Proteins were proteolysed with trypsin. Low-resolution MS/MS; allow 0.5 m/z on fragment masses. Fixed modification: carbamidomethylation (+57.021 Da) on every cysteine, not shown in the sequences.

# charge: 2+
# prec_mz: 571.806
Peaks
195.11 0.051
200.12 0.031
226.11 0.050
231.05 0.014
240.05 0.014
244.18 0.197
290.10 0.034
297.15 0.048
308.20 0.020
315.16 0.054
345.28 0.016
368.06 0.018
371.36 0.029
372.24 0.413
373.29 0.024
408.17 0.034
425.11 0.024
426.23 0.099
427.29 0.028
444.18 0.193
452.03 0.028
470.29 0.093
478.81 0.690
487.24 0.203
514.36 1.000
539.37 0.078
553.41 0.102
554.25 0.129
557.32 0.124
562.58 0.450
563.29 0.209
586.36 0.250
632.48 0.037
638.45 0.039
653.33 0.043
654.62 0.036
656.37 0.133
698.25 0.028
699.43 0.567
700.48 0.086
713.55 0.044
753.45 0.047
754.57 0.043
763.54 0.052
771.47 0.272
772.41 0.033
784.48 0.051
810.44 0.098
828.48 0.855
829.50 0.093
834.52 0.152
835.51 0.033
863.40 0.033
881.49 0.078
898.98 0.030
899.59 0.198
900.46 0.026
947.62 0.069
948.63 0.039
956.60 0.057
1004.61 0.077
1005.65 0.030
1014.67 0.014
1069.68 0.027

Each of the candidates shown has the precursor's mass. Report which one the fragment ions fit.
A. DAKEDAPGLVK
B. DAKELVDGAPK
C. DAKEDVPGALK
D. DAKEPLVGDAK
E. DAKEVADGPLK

B, sequence DAKELVDGAPK.

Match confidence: 99%
Peak annotations: 244.18: y2 | 372.24: y4 | 487.24: y5 | 586.36: y6 | 699.43: y7 | 828.48: y8 | 956.60: y9 | 478.81: y9 2+ | 514.36: y10 2+ | 444.18: b4 | 557.32: b5 | 656.37: b6 | 771.47: b7 | 899.59: b9 | 226.11: y2-H2O | 470.29: y5-NH3 | 426.23: b4-H2O | 539.37: b5-H2O | 638.45: b6-H2O | 753.45: b7-H2O | 881.49: b9-H2O | 810.44: b8-H2O or y8-H2O | 562.58: prec-H2O 2+ | 373.29: y4 isotope | 700.48: y7 isotope | 772.41: b7 isotope | 829.50: y8 isotope | 900.46: b9 isotope